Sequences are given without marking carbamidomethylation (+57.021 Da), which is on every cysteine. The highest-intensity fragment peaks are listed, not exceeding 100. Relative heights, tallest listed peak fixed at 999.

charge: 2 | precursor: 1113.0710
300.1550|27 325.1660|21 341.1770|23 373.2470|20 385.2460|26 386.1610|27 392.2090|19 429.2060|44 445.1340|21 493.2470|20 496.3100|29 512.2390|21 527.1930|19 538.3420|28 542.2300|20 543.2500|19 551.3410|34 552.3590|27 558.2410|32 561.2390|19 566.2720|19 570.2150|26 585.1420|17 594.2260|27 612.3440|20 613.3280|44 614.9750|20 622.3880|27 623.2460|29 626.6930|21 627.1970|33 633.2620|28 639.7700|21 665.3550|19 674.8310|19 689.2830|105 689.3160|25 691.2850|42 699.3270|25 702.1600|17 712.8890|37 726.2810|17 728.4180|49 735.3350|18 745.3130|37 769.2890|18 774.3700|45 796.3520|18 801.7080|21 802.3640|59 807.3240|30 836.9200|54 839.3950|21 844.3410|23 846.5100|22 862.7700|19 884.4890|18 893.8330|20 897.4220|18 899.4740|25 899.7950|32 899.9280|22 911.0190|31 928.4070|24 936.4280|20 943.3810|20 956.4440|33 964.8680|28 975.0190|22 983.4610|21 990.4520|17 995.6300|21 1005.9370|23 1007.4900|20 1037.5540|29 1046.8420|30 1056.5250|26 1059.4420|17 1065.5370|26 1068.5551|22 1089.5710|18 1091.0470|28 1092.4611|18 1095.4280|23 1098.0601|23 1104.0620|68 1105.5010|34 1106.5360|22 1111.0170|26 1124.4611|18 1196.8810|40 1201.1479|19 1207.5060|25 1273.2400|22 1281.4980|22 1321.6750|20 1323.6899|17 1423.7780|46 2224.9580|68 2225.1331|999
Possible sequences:
* ADLEMQ(+0.98)IESLTEELAYLKK: 0.45
Precursor neutral mass: 2224.127 Da
Identified fragments: {"300.1550": "b3", "429.2060": "b4", "542.2300": "b5-H2O", "622.3880": "y5", "689.2830": "b6", "774.3700": "a7", "802.3640": "b7", "846.5100": "y7-H2O", "1068.5551": "y18-H2O²⁺", "1104.0620": "p-H2O²⁺", "1423.7780": "y12", "2225.1331": "p"}

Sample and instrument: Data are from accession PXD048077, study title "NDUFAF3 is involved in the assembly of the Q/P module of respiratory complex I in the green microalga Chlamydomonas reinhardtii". Sampled organism(s): Chlamydomonas reinhardtii. Digestion: trypsin. Run on Q Exactive.